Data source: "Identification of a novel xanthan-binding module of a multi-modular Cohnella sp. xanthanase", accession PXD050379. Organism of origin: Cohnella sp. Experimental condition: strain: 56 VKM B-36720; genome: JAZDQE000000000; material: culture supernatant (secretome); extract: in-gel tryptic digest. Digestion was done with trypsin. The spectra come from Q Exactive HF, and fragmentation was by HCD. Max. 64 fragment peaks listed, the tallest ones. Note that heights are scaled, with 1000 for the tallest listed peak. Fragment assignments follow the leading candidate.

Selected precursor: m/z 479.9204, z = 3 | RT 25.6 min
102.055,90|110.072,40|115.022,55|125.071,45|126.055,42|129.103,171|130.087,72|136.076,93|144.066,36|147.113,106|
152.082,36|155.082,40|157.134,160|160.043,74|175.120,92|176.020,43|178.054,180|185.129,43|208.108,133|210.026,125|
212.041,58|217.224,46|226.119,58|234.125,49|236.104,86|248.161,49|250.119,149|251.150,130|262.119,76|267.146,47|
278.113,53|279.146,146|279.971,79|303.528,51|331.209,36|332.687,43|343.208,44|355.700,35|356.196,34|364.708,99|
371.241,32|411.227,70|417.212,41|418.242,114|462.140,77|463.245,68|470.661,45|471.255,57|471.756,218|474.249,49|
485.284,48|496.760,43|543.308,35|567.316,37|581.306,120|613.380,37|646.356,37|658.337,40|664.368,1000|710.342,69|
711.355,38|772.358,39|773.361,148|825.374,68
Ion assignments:
175.120  y1
331.209  y3
418.242  y4
581.306  y5
710.342  y6
825.374  y7
371.241  b3
485.284  b4
613.380  b5
364.708  b6^2
355.700  b6-H2O^2
356.196  b6-NH3^2
474.249  precursor-NH3^3
102.055  Imm-E
136.076  Imm-Y
Suggested sequence: RLTNKDEYSVGR
Confidence: 99%
PTMs: none; Monoisotopic mass: 1436.7372 Da; Precursor mass error: +1.5 ppm; Cleavages seen: 8 of 11; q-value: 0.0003; From protein: Phosphopentomutase (deoB, A0ABT6TGH2); Residues: 181-192; Measured neutral mass: 1436.739 Da